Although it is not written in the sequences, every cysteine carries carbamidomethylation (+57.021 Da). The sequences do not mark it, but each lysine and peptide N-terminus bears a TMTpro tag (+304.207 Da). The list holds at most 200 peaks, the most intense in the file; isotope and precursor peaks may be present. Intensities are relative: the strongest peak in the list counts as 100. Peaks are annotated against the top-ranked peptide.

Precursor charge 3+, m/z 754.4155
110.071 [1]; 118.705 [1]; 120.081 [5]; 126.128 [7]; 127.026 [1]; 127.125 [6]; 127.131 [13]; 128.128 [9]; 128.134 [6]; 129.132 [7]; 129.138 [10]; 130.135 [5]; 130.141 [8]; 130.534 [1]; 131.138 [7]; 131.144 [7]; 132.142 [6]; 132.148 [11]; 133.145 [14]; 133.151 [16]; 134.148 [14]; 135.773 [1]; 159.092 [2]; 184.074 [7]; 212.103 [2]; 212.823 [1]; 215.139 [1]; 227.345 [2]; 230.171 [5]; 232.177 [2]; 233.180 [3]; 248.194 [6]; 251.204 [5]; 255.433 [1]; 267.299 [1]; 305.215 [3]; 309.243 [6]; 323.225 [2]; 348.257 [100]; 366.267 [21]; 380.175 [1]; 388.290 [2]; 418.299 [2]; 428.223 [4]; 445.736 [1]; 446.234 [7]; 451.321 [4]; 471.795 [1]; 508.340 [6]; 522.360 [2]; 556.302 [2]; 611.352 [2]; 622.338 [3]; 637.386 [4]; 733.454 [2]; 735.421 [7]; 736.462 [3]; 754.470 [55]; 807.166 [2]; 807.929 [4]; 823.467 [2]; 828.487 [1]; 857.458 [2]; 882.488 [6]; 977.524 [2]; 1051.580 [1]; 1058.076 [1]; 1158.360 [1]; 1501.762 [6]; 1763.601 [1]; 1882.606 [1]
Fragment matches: 451.321: y1 +K | 508.340: y2 +G | 637.386: y3 +E | 823.467: y4 +W | 1051.580: y6 +DL | 622.338: b3 +TTD | 735.421: b4 +I | 882.488: b5 +F | 120.081: imm(F) | 159.092: imm(W) | 305.215: whole tag | 126.128: reporter ion | 127.125: reporter ion | 127.131: reporter ion | 128.128: reporter ion | 128.134: reporter ion | 129.132: reporter ion | 129.138: reporter ion | 130.135: reporter ion | 130.141: reporter ion | 131.138: reporter ion | 131.144: reporter ion | 132.142: reporter ion | 132.148: reporter ion | 133.145: reporter ion | 133.151: reporter ion | 134.148: reporter ion
First choice: TTDIFQTVDLWEGK
Probability: 99%
Intensity explained: 41%
Backbone bonds with an ion: 8 of 13
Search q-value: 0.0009
Precursor neutral mass: 2260.225 Da
Residues the ladder does not order: T1-D3, Q6-V8, D9-L10

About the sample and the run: This one is from Rattus norvegicus. Conditions of this sample: material: hippocampus; time: young adult (8 weeks old at start); tmt mix: ethanol gavage and water gavage rats; fraction: 5. Proteolysis was carried out with trypsin. These spectra were measured on Q Exactive HF.